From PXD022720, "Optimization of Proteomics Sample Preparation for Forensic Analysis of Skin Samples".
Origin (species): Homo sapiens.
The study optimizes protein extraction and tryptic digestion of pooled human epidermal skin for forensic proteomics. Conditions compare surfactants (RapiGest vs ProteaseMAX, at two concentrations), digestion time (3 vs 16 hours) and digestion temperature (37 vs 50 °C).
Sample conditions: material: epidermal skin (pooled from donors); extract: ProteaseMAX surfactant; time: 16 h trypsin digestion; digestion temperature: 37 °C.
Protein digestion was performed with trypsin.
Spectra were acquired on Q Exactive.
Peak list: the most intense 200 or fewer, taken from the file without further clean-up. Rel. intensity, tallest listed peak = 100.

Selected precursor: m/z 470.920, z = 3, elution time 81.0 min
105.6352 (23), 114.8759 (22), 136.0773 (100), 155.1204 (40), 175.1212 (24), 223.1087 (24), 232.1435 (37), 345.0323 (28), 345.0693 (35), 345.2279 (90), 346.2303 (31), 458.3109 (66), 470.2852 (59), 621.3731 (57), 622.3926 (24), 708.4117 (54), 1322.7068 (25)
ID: VMEETLSYLLGR [99%]
Chemical formula: C62H103N15O20S
Monoisotopic mass: 1409.7225 Da
Share of listed intensity explained: 62%
Cleavages seen: 6 of 11
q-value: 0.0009
Organism: Homo sapiens
Neutral mass: 1409.738 Da
Order not fixed by the main ion series: V1-L6
Assignments:
136.08,Imm-Y
175.12,y1
232.14,y2
345.23,y3
346.23,y3 isotope
458.31,y4
621.37,y5
708.41,y6